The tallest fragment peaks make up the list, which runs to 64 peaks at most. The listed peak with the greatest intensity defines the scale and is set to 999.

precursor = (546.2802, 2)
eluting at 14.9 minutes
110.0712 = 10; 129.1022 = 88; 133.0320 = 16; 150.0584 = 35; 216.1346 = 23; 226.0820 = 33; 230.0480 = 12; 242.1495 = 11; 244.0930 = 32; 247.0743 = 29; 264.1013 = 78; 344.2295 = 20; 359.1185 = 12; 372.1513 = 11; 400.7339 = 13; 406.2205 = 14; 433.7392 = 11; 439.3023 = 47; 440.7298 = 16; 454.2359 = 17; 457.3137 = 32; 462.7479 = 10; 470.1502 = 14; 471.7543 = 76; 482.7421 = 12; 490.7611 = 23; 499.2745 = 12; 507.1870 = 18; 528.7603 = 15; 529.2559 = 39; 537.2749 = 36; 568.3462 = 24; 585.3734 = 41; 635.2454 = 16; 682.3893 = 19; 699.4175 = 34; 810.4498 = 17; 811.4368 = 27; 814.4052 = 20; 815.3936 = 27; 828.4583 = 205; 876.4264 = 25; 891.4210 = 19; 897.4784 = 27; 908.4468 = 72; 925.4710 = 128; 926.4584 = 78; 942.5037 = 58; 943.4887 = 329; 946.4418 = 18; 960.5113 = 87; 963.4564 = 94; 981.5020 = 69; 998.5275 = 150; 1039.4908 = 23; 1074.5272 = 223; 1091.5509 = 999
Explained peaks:
150.0584,y1
264.1013,y2
507.1870,y4
635.2454,y5
876.4264,y7
963.4564,y8
216.1346,b2
344.2295,b3
457.3137,b4
585.3734,b5
699.4175,b6
828.4583,b7
942.5037,b8
471.7543,b8++
247.0743,y2-NH3
439.3023,b4-H2O
568.3462,b5-NH3
682.3893,b6-NH3
810.4498,b7-H2O
811.4368,b7-NH3
406.2205,b7-NH3++
925.4710,b8-NH3
462.7479,b8-H2O++
537.2749,p-H2O++
1091.5509,p
372.1513,QNE internal
Proposed peptide: KSKIQNENM
Match confidence: 99%
Mods: none
Formula: C44H78N14O16S
Precursor mass error: +1.6 ppm
Share of listed intensity explained: 58%
Backbone bonds with an ion: 8 of 8
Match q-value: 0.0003
Order not shown by the fragments: none

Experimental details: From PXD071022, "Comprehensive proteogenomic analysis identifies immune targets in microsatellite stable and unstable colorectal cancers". The sample was taken from Homo sapiens. The sample: material: primary tumor tissue (colon); clinical group: colorectal adenocarcinoma; extract: HLA class I peptides (W6/32 immunoprecipitation). The analysis was done without digesting the sample with a protease. Instrument = Orbitrap Ascend.